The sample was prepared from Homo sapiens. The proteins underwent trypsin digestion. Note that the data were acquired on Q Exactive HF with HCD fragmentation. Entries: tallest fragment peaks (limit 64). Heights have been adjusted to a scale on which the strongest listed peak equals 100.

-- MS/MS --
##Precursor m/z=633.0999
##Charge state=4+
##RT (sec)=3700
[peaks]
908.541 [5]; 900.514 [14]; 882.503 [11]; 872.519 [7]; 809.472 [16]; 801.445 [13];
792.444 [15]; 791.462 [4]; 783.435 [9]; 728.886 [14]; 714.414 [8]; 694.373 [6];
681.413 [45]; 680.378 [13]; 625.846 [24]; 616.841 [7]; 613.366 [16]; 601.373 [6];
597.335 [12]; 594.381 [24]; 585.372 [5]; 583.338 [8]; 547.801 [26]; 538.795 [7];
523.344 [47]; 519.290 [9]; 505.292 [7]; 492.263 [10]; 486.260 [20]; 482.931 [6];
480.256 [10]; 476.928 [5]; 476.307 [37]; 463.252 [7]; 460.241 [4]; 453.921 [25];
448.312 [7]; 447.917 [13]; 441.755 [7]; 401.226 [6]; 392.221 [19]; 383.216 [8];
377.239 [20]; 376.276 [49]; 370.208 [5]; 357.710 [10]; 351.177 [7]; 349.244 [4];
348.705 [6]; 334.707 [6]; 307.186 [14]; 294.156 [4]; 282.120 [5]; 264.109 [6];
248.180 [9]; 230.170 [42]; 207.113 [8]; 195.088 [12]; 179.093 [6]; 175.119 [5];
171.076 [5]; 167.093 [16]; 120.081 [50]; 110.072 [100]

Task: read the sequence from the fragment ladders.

Precursor record: m/z 633.0999 | charge 4+ | neutral mass 2528.370 Da.

y ions, from the C-terminus, starting at water plus a proton (19.018):
y1 376.276: +357.258 = K(+229.16)
y2 523.344: +147.068 = F
y3 594.381: +71.037 = A
y4 681.413: +87.032 = S
y5 809.472: +128.059 = Q
y6 908.541: +99.069 = V
Delta mass, final y ion to intact peptide (MH+): 1620.84 = a gap that this step does not resolve

b ladder, starting at 1.007 for a proton, read from the N-terminus:
b1 377.239: +376.232 = F with the terminal +229.16
b2 476.307: +99.068 = V
b3 613.366: +137.059 = H
b4 714.414: +101.048 = T
b5 801.445: +87.031 = S
b6 900.514: +99.069 = V

b 900.514 plus y 908.541 differs from the neutral mass plus two protons by 721.33 = a gap that this step does not resolve

Result: [TMT6plex]-FVHTSV<gap 721.33>VQSAFK[TMT6plex], incomplete where a mass is shown.

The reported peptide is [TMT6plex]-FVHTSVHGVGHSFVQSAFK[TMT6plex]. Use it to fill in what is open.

The gap of 721.33 is HGVGHSF, calculated 721.330.
Total: 2528.369 Da calculated, 2528.370 Da from the precursor.

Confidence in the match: 0.99
Matched peaks:
immonium H	110.072
immonium F	120.081
int HG-CO	167.093
int HG	195.088
tag ion	230.170
int GHS-H2O	264.109
int GHS	282.120
int VHG	294.156
b(3)++	307.186
b(4)-H2O++	348.705
a(1)	349.244
int HGVG	351.177
b(4)++	357.710
y(1)	376.276
b(1)	377.239
b(5)-H2O++	392.221
b(5)++	401.226
b(6)-H2O++	441.755
a(2)	448.312
b(11)+++	463.252
b(2)	476.307
b(12)+++	492.263
b(7)++	519.290
y(2)	523.344
b(8)-H2O++	538.795
b(8)++	547.801
a(3)	585.372
y(3)	594.381
b(9)++	597.335
b(3)	613.366
b(10)-H2O++	616.841
b(10)++	625.846
y(4)	681.413
b(11)++	694.373
b(4)	714.414
b(12)-H2O++	728.886
b(5)-H2O	783.435
y(5)-H2O	791.462
y(5)-NH3	792.444
b(5)	801.445
y(5)	809.472
a(6)	872.519
b(6)-H2O	882.503
b(6)	900.514
y(6)	908.541